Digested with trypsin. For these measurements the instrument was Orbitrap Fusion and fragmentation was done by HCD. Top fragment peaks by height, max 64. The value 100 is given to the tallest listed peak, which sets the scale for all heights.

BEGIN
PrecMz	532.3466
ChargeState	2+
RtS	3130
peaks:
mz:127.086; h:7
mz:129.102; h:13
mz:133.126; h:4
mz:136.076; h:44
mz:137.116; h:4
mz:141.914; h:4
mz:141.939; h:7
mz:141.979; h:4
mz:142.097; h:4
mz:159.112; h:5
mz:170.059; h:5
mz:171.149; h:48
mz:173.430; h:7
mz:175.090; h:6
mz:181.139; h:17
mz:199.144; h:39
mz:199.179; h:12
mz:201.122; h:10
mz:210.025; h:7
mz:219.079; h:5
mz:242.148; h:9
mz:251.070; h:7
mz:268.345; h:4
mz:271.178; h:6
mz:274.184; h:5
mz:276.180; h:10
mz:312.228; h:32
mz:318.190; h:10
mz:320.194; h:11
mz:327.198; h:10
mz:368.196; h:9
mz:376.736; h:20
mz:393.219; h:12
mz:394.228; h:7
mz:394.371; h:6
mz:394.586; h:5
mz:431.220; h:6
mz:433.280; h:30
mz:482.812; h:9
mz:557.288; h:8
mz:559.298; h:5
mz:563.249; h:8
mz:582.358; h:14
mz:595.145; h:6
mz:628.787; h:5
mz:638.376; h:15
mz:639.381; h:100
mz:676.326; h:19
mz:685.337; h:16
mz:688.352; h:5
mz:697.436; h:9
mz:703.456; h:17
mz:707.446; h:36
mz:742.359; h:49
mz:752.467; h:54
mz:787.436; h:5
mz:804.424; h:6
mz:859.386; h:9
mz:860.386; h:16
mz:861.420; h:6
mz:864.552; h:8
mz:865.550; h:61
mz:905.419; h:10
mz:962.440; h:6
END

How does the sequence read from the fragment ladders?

The neutral mass calculated from the precursor m/z 532.3466 and charge 2+ is 1062.679 Da.

From the C-terminus, the y series, with water plus one proton (19.018) as its origin:
y1 181.139: +162.121 = R(+6.02)
y3 393.219: +212.080 = possibly D + P (order not shown)
y? 582.358: +189.139 = residues left unassigned
y? 639.381: +57.023 = G
y? 752.467: +113.086 = L/I
y? 865.550: +113.083 = L/I
How far from the last y ion to MH+? 198.14 = tentatively V + V

With a proton (1.007) as the starting point, the b ladder from the N-terminus reads:
b2 199.144: +198.137 = tentatively V + V
b3 312.228: +113.084 = L/I

From these steps alone: {198.137}LLG{189.139}{212.080}R(+6). I and L are not distinguished.

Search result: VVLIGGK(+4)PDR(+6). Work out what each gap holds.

198.137: VV, 198.137 by calculation
189.139: GK(+4), 189.142 by calculation
212.080: PD, 212.080 by calculation
Total: 1062.679 Da calculated, 1062.679 Da from the precursor.

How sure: 0.99
Identified fragments: 171.15 a2, 181.14 y1, 199.14 b2, 312.23 b3, 320.19 y6^2+, 376.74 y7^2+, 393.22 y3, 433.28 y8^2+, 482.81 y9^2+, 582.36 y5, 639.38 y6, 752.47 y7, 865.55 y8